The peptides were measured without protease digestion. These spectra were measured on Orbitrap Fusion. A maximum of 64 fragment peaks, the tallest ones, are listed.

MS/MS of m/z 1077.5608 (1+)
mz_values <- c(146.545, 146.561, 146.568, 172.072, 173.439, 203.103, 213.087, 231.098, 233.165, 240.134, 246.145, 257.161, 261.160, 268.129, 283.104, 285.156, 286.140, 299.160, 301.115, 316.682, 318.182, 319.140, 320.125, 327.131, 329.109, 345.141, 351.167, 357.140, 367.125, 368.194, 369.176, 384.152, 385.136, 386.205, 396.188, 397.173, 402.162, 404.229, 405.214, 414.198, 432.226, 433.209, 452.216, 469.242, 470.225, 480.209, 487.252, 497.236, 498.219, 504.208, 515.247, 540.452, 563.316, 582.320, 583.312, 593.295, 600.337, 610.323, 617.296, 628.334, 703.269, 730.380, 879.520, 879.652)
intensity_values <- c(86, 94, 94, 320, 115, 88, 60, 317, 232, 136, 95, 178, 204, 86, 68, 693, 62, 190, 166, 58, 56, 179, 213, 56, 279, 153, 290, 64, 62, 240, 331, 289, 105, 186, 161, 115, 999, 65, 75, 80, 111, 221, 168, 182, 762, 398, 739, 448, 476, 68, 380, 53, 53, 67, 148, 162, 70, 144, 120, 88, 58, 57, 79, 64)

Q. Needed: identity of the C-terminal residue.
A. Residue: leucine or isoleucine (L/I).

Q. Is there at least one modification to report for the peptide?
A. No modification to report.

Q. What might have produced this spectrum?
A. TENGIIFGNI
Probability correct: 99%

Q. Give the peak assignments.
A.
a2	203.103
b2	231.098
y2	246.145
int. ENG-H2O	283.104
y3-H2O	285.156
int. ENG	301.115
int. IFG	318.182
int. FGN	319.140
b3	345.141
b4	402.162
int. ENGI	414.198
y4-H2O	432.226
a5	487.252
b5-H2O	497.236
b5-NH3	498.219
b5	515.247
y5	563.316
a6	600.337
b6-H2O	610.323
b6	628.334

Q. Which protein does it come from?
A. Coatomer subunit beta (COPB1, P53618), residues 794 to 803.

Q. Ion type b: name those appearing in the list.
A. b2, b3, b4, b5 and b6.